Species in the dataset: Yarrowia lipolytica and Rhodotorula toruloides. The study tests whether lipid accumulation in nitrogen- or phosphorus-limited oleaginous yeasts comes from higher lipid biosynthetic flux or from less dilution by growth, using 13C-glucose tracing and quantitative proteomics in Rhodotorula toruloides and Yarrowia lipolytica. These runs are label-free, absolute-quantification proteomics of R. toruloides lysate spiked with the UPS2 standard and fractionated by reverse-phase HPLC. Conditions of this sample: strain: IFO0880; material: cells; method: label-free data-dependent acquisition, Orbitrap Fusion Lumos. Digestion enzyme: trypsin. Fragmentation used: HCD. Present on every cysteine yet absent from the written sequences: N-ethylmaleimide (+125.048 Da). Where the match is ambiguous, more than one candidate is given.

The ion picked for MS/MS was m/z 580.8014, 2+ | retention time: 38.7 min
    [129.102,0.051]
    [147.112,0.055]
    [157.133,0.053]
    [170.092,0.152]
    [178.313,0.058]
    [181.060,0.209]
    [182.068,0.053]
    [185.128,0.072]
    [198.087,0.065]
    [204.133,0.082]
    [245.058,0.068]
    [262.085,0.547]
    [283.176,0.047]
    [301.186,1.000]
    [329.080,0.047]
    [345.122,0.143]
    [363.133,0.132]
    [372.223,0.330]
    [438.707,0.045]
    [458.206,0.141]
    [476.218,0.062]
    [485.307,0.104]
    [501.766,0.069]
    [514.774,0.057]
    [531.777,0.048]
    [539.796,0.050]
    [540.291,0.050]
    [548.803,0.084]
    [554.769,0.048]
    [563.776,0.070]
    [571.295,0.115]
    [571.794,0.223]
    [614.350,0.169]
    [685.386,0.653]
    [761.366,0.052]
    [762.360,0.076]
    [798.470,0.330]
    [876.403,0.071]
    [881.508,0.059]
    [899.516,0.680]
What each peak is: y1 +K = 147.112 | y2 +G = 204.133 | y3 +P = 301.186 | y4 +A = 372.223 | y5 +I = 485.307 | y6 +E = 614.350 | y7 +A = 685.386 | y8 +I = 798.470 | y9 +T = 899.516 | b2 +NM[Oxidation] = 262.085 | b3 +T = 363.133 | b4 +I = 476.218 | y1-18 = 129.102 | y3-18 = 283.176 | y9-18 = 881.508 | y10-18^2 = 514.774 | b2-64 = 198.087 | b2-17 = 245.058 | b3-18 = 345.122 | b4-18 = 458.206 | prec-64^2 = 548.803 | prec-18^2 = 571.794 | int IA-28 = 157.133 | int IA = 185.128
Ranking:
1. NM[Oxidation]TIAEIAPGK 0.99
Modified residues: oxidation on M2 | Formula: C49H85N13O17S | Precursor mass error: -2.1 ppm | Matched intensity: 81% | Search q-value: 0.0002 | Order not shown by the fragments: N1-M2